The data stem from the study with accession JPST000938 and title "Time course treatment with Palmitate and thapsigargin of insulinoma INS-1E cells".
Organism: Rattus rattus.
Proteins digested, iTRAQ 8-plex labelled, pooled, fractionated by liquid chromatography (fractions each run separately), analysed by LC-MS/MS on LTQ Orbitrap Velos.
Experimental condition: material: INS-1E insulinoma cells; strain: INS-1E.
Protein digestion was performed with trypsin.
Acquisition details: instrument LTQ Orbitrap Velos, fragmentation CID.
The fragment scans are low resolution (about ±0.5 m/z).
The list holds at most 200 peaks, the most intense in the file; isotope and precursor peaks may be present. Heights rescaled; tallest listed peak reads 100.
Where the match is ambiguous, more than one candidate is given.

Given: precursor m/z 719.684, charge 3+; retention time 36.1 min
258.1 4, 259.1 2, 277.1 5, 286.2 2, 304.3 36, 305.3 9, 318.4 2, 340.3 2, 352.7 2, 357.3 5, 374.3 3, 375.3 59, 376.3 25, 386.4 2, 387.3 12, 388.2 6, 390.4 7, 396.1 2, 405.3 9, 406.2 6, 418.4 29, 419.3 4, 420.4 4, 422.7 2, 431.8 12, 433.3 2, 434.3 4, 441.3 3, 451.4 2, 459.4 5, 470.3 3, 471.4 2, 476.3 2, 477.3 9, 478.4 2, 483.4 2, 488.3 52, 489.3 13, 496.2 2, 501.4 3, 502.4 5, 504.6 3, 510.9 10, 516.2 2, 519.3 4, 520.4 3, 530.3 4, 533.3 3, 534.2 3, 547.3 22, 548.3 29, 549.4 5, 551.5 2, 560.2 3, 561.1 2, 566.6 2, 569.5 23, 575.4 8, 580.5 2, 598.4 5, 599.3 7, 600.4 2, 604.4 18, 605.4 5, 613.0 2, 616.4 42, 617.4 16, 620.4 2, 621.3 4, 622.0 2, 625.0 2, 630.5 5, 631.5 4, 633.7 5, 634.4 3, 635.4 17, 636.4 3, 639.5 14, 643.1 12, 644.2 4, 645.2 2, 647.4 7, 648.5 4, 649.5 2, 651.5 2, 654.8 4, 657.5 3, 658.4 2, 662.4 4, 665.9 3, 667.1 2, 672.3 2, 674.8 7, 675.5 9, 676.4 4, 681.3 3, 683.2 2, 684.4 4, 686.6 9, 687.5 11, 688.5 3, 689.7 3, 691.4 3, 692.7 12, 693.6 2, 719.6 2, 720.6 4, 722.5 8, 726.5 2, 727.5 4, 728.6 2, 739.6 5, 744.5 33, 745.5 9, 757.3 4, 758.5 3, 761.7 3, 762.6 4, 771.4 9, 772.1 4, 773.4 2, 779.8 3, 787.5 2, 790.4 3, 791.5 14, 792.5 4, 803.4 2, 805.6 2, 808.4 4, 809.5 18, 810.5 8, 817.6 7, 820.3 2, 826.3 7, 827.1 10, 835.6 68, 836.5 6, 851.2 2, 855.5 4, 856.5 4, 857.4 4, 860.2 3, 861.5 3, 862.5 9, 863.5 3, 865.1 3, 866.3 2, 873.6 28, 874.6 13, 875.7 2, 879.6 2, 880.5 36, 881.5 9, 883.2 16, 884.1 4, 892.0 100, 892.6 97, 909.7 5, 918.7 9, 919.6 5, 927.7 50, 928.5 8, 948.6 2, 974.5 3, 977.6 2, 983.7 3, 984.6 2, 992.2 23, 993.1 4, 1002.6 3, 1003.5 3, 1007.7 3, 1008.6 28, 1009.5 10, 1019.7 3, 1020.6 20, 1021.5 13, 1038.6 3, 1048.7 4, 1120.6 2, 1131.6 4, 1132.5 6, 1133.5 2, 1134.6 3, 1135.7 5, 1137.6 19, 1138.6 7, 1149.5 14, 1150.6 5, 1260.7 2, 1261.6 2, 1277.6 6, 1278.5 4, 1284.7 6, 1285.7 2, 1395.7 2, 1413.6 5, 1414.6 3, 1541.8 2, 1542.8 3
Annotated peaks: 304.3: y2, 375.3: y3, 488.3: y4, 616.4: y5, 744.5: y6, 873.6: y7, 1020.6: y8, 510.9: y8 2+, 1149.5: y9, 575.4: y9 2+, 1277.6: y10, 639.5: y10 2+, 477.3: b2, 548.3: b3, 635.4: b4, 722.5: b5, 809.5: b6, 405.3: b6 2+, 880.5: b7, 1008.6: b8, 1137.6: b9, 569.5: b9 2+, 1284.7: b10, 643.1: b10 2+, 1541.8: b12, 771.4: b12 2+, 835.6: b13 2+, 927.7: b15 2+, 992.2: b16 2+, 286.2: y2-H2O, 357.3: y3-H2O, 470.3: y4-H2O, 726.5: y6-H2O, 855.5: y7-H2O, 459.4: b2-H2O, 791.5: b6-H2O, 862.5: b7-H2O, 918.7: b15-H2O 2+, 883.2: b14-H2O 2+ or y16-NH3 2+, 478.4: b2 M+1, 489.3: y4 M+1, 549.4: b3 M+1, 636.4: b4 M+1, 745.5: y6 M+1, 792.5: b6-H2O M+1, 810.5: b6 M+1, 863.5: b7-H2O M+1, 874.6: y7 M+1, 881.5: b7 M+1, 1009.5: b8 M+1, 1021.5: y8 M+1, 1138.6: b9 M+1, 1150.6: y9 M+1, 1278.5: y10 M+1, 1285.7: b10 M+1
Top hit: [+304.2054]-ATASSSAQEM[+15.9949]EQQLAER (confident)
Mods: an iTRAQ 8-plex tag on the N-terminus and oxidation on M10
Formula: C79[13C]7H145N26[15N]O35S
Theoretical neutral mass: 2156.0322 Da
Bond coverage: 15 of 16
Protein: COP9 (Constitutive photomorphogenic) homolog, subunit 7b (Arabidopsis thaliana) (Predicted), isoform CRA_b (Cops7b, A6JWJ3)